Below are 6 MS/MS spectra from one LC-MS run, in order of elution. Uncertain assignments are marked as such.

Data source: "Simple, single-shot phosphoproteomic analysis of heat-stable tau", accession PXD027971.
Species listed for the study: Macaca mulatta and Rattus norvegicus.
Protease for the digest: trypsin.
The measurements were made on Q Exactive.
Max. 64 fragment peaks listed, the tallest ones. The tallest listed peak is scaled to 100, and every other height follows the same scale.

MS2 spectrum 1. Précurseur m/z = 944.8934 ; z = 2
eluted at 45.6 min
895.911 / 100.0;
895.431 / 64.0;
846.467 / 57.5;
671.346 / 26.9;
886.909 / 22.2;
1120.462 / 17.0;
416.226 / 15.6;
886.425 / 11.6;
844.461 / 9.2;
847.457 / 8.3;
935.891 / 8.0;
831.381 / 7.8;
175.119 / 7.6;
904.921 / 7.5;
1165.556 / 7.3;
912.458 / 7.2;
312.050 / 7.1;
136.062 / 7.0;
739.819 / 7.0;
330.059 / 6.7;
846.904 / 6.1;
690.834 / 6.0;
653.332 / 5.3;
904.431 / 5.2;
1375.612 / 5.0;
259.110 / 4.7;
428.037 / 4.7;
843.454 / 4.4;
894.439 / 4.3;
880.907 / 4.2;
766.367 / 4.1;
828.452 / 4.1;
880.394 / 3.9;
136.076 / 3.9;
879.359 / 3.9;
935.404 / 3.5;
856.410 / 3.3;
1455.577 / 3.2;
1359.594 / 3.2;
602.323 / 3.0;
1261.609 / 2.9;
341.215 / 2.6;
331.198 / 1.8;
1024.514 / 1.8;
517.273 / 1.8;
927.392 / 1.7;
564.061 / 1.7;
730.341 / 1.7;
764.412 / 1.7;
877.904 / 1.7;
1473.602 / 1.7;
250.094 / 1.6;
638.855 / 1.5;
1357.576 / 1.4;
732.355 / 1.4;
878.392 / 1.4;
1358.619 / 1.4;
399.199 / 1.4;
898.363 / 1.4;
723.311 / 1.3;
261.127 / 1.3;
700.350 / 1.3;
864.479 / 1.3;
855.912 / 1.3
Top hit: SGDRSGYSS[Phospho]PGSPGTPGSR
Chance of being right: 70%
Other possibilities: SGDRSGYS[Phospho]SPGSPGTPGSR 15%
Taxon: Macaca mulatta
Precursor neutral mass: 1887.772 Da
Marked peaks (top candidate): precursor-H3PO4(2+) = 895.911; y10-NH3 = 895.431; y7 = 671.346; b12-H3PO4 = 1120.462; y4 = 416.226; precursor-H2O(2+) = 935.891; y1 = 175.119; y10 = 912.458; y7-H2O = 653.332; y10-H2O = 894.439; y16-H3PO4(2+) = 766.367; imm Y = 136.076; b9-H3PO4 = 879.359; b15-H2O = 1455.577; y5 = 517.273; y15 = 1473.602; y4-NH3 = 399.199; b7 = 723.311

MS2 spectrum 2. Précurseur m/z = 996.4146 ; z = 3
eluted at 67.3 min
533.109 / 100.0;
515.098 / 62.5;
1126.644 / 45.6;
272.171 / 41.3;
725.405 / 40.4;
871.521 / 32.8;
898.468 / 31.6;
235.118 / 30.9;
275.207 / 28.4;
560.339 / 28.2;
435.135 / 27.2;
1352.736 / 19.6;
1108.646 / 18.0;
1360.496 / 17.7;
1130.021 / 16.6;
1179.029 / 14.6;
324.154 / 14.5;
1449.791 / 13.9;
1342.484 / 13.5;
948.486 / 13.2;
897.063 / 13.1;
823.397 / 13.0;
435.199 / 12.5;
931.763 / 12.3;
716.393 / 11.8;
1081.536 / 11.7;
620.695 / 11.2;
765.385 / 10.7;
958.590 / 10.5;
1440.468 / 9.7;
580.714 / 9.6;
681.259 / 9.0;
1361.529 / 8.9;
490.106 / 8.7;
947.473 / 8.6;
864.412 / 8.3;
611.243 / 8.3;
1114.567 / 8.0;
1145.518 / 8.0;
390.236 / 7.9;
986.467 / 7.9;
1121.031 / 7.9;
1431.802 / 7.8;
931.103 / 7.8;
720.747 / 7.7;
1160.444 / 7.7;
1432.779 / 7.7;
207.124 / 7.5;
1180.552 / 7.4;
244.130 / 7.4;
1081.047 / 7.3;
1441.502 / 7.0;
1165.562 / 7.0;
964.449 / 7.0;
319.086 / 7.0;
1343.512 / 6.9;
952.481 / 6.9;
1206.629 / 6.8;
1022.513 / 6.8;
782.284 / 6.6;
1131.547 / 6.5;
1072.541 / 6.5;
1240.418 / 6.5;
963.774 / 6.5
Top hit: AEPHS[Phospho]EDDSHDAS[Phospho]PPEPASPTIGLDKK
Chance of being right: 55%
Other possibilities: AEPHSEDDS[Phospho]HDAS[Phospho]PPEPASPTIGLDKK 20%; AEPHS[Phospho]EDDS[Phospho]HDASPPEPASPTIGLDKK 15%
Taxon: Macaca mulatta
Precursor neutral mass: 2986.222 Da
Marked peaks (top candidate): y11 = 1126.644; y14(2+) = 725.405; y8 = 871.521; y2 = 275.207; y5 = 560.339; y13 = 1352.736; internal PPE = 324.154; y14 = 1449.791; b4 = 435.199; y14-H2O(2+) = 716.393; b13-H3PO4 = 1440.468; y3 = 390.236; y14-NH3 = 1432.779

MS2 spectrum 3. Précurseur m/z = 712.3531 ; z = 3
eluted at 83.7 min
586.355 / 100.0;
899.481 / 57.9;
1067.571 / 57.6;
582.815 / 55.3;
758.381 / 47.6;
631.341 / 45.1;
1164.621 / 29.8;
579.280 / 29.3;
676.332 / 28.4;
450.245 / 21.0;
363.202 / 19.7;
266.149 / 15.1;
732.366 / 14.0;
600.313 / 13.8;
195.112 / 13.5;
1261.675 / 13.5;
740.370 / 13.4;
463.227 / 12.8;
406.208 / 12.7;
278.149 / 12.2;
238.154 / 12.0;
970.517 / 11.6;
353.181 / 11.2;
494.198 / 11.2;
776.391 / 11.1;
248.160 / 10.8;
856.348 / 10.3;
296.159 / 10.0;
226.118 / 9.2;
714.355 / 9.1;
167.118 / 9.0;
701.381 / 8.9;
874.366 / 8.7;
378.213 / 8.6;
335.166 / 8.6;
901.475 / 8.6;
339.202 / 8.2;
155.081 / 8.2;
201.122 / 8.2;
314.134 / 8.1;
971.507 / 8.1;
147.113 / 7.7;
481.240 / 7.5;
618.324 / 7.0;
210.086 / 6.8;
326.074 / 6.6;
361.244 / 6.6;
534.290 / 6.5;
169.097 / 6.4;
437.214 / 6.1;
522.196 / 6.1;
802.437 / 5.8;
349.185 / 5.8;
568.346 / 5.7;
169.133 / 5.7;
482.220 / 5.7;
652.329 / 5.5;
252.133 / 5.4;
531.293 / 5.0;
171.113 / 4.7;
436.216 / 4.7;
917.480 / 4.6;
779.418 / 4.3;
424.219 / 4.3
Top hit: GTS[Phospho]PVGPPTPPPAPTDPQLTK
Chance of being right: 85%
Other possibilities: GT[Phospho]SPVGPPTPPPAPTDPQLTK 15%
Modifications: phosphorylation on S3
Calculated monoisotopic mass: 2134.0348 Da
Intensity explained: 71%
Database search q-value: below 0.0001
Precursor neutral mass: 2134.037 Da
Order not shown by the fragments: G1-S3, P4-V5, G6-T9, P14-T15, P17-Q18
Marked peaks (top candidate): y5 = 586.355; y8 = 899.481; y10 = 1067.571; y11(2+) = 582.815; y12(2+) = 631.341; y11 = 1164.621; internal PPAPTD = 579.280; y8(2+) = 450.245; internal PPPA = 363.202; internal PPA = 266.149; internal PP = 195.112; y12 = 1261.675; internal PPT-H2O = 278.149; y9 = 970.517; internal GPPT = 353.181; a5 = 494.198; b9-H3PO4 = 776.391; y2 = 248.160; internal PPT = 296.159; internal PQ = 226.118; internal PP-CO = 167.118; y6 = 701.381; b9 = 874.366; internal PQL = 339.202; internal GP = 155.081; internal PTD = 314.134; y1 = 147.113; b6-H3PO4 = 481.240; b3 = 326.074; y3 = 361.244; y10(2+) = 534.290; internal PA = 169.097; b5 = 522.196; y5-H2O = 568.346; internal PAPTD = 482.220; internal PTDPQL = 652.329; internal GPP = 252.133; b5-H3PO4 = 424.219

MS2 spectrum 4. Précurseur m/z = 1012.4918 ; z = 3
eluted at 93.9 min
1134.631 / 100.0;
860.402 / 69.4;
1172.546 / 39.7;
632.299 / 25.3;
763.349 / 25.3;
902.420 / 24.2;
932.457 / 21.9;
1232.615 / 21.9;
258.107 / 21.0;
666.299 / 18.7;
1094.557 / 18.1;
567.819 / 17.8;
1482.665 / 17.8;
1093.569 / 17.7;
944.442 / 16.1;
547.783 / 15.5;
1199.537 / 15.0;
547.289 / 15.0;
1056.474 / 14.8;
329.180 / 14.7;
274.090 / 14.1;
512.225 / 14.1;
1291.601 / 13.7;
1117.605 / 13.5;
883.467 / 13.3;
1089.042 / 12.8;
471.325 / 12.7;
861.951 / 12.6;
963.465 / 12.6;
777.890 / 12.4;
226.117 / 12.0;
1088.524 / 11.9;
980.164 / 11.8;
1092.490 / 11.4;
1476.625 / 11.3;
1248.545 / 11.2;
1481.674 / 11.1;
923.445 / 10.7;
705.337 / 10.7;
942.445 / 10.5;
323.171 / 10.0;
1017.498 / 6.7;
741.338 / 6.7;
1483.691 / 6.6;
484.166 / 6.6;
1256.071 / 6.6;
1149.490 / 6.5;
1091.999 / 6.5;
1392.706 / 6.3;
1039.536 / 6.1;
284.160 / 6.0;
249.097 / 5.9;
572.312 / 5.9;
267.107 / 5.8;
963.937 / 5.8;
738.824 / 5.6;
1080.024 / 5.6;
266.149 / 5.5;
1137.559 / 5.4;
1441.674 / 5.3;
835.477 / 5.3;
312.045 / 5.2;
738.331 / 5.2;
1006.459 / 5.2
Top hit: RRATLGPT[Phospho]PTTPPQPPDPSQPPPGPMQH
Chance of being right: 55%
Other possibilities: RRATLGPTPTT[Phospho]PPQPPDPSQPPPGPMQH 20%; RRAT[Phospho]LGPTPTTPPQPPDPSQPPPGPMQH 10%
Precursor neutral mass: 3034.454 Da
Marked peaks (top candidate): b11-H3PO4 = 1134.631; y8 = 860.402; y11 = 1172.546; internal PPQPPD = 632.299; y7 = 763.349; y17(2+) = 902.420; b17(2+) = 932.457; b11 = 1232.615; y6 = 666.299; b11-H3PO4(2+) = 567.819; y14 M+1 = 1482.665; y18-NH3(2+) = 944.442; y4 = 512.225; b17-H3PO4(2+) = 883.467; b14(2+) = 777.890; internal PQ = 226.117; b20(2+) = 1088.524; y14 = 1481.674; b17-H2O(2+) = 923.445; internal PPQ = 323.171; y14(2+) = 741.338; b20-H3PO4(2+) = 1039.536; y2-NH3 = 267.107; b8-H3PO4 = 835.477

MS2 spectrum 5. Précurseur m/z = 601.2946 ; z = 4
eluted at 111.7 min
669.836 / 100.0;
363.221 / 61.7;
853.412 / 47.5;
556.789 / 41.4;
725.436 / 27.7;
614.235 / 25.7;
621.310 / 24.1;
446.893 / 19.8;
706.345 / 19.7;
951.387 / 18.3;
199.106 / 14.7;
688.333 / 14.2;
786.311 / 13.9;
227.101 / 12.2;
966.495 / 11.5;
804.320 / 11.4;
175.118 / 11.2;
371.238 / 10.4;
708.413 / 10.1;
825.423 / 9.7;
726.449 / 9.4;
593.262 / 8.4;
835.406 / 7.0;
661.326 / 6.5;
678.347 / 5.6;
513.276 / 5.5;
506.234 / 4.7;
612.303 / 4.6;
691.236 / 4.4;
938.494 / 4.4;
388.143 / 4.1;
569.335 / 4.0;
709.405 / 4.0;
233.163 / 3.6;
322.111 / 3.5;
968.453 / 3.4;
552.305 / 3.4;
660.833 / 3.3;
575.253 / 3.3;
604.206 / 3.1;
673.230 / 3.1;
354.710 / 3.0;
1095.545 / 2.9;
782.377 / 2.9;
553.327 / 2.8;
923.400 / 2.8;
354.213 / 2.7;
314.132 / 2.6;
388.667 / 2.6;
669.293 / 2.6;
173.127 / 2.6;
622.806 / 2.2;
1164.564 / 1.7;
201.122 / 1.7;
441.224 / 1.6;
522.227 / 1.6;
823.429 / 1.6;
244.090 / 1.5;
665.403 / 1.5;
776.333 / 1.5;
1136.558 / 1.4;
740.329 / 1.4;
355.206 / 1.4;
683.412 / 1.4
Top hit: ALS[Phospho]HDSIFIPESGQDPTRPVR
Chance of being right: 98%
Other possibilities: none
Modifications: phosphorylation on S3
Calculated monoisotopic mass: 2401.1427 Da
Intensity explained: 85%
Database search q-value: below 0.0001
Precursor neutral mass: 2401.149 Da
Order not shown by the fragments: A1-D5, G13-D15, P16-R18, P19-V20
Marked peaks: y12(2+) = 669.836; y6(2+) = 363.221; b8-H3PO4 = 853.412; y10(2+) = 556.789; y6 = 725.436; internal PESGQD = 614.235; y11(2+) = 621.310; y12(3+) = 446.893; b7-H3PO4 = 706.345; b8 = 951.387; internal PT = 199.106; b7-H2O = 786.311; internal PE = 227.101; b9-H3PO4 = 966.495; b7 = 804.320; y1 = 175.118; y3 = 371.238; y6-NH3 = 708.413; b6-H3PO4 = 593.262; y12-NH3(2+) = 661.326; y9(2+) = 513.276; b5-H3PO4 = 506.234; y11-H2O(2+) = 612.303; b6 = 691.236; internal SGQD = 388.143; y12-H2O(2+) = 660.833; b5 = 604.206; b6-H2O = 673.230; y6-NH3(2+) = 354.710; y10-NH3 = 1095.545; a8 = 923.400; y3-NH3 = 354.213; internal PES = 314.132; internal SI-CO = 173.127; internal SI = 201.122; y7-NH3 = 823.429; internal QD = 244.090; internal PTR = 355.206

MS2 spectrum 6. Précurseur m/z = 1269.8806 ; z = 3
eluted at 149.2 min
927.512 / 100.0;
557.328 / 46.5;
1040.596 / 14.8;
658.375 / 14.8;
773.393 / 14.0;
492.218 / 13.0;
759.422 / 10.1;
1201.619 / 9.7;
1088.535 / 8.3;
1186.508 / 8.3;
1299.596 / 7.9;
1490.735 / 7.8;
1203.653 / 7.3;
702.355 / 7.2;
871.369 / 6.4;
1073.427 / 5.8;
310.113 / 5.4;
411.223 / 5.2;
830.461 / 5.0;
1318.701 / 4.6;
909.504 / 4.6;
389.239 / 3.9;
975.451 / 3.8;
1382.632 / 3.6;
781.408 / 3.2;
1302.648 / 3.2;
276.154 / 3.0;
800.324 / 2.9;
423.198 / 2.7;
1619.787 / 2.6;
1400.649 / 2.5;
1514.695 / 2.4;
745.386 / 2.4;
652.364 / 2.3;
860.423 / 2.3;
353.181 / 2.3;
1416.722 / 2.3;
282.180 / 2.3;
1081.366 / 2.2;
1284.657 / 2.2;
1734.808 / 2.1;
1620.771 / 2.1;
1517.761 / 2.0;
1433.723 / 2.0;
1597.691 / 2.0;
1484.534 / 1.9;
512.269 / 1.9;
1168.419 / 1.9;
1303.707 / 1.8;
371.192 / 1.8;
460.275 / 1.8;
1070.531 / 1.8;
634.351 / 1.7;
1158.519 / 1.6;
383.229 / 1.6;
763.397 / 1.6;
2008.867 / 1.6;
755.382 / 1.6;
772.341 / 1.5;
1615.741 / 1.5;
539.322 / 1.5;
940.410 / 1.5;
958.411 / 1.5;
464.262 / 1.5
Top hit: GHDLS[Phospho]PLASDILTNTS[Phospho]GSM[Oxidation]DEGDDYLPATTPALEK
Chance of being right: 60%
Other possibilities: GHDLS[Phospho]PLASDILTNTSGS[Phospho]M[Oxidation]DEGDDYLPATTPALEK 35%
Precursor neutral mass: 3806.620 Da
Marked peaks (top candidate): y9 = 927.512; y5 = 557.328; y10 = 1040.596; y6 = 658.375; b8-H3PO4 = 773.393; b5-H3PO4 = 492.218; y7 = 759.422; b12-H3PO4 = 1201.619; b11-H3PO4 = 1088.535; b11 = 1186.508; b12 = 1299.596; y14 = 1490.735; y11 = 1203.653; b7-H3PO4 = 702.355; b8 = 871.369; b10 = 1073.427; b3 = 310.113; internal PALE = 411.223; y8 = 830.461; y12 = 1318.701; y9-H2O = 909.504; y3 = 389.239; b10-H3PO4 = 975.451; b13-H2O = 1382.632; b13-H3PO4 = 1302.648; y2 = 276.154; b7 = 800.324; b4 = 423.198; y15 = 1619.787; b13 = 1400.649; b14 = 1514.695; b9-H3PO4 = 860.423; b14-H3PO4 = 1416.722; internal PLA = 282.180; y16 = 1734.808; b15-H3PO4 = 1517.761; y13 = 1433.723; internal PATT = 371.192; y4 = 460.275; a11 = 1158.519; internal LPAT = 383.229; y19-NH3 = 2008.867; a7 = 772.341; b15 = 1615.741; y5-H2O = 539.322; b9 = 958.411; y9(2+) = 464.262